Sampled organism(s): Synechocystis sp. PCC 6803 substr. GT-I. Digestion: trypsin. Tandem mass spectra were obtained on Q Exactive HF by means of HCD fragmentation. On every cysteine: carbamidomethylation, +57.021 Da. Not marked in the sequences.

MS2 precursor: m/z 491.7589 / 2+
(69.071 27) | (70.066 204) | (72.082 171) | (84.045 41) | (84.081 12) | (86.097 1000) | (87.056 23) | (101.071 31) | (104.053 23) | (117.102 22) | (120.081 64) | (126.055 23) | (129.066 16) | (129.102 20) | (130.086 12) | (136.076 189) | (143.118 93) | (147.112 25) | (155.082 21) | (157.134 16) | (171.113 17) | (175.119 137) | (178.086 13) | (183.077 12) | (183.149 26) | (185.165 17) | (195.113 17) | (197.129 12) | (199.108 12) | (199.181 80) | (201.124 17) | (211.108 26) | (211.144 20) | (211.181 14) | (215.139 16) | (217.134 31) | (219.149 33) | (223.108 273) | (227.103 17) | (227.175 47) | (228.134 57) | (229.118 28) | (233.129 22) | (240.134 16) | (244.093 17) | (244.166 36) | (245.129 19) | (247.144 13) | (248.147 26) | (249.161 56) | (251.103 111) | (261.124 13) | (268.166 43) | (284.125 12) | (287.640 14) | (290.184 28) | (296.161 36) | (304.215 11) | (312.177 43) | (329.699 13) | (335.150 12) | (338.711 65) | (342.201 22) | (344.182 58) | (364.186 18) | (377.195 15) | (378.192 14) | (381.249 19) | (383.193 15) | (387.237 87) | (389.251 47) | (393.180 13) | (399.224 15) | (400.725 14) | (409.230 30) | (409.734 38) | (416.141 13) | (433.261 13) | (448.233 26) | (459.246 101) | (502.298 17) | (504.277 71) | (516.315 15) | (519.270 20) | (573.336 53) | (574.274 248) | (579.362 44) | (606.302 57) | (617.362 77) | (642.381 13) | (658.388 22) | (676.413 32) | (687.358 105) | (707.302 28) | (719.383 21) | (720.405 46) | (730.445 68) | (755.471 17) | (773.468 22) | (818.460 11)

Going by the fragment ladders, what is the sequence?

For precursor m/z 491.7589 and charge 2+: neutral mass 981.503 Da.

The y-ion series, read from the C-terminus, with a start of 19.018 (water plus a proton):
y1 175.119: +156.101 = R
y2 312.177: +137.058 = H
y3 459.246: +147.069 = F
y4 574.274: +115.028 = D
y5 687.358: +113.084 = L/I
Mass difference, last y ion to MH+: 295.15 = a gap that this step does not resolve

From a start of one proton (1.007), the b ions read from the N-terminal end:
b? 183.077: +182.070 = a gap that this step does not resolve
b? 296.161: +113.084 = L/I

Partial sequence: {182.070}LLDFHR. L = Leu or Ile.

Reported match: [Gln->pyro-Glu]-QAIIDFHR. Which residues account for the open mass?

182.070 Da is [Gln->pyro-Glu]-QA, whose residues add up to 182.069.
Whole peptide: calculated 981.503 Da, measured 981.503.

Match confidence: near certain
Peak annotations:
ion	m/z
y1	175.119
y2	312.177
y3	459.246
y4	574.274
y4^2	287.640
y5	687.358
y5^2	344.182
y6^2	400.725
b2	183.077
b3	296.161
a1	84.045
a2	155.082
a3	268.166
internal IID	342.201
immonium L/I	86.097
immonium Q	101.071
immonium F	120.081
Probable second peptide in the scan: SYLIDITR, charge 2, m/z 490.77; its peaks: b2 251.103, b3 364.186, y3 389.251, y4 504.277, y5 617.362, y6 730.445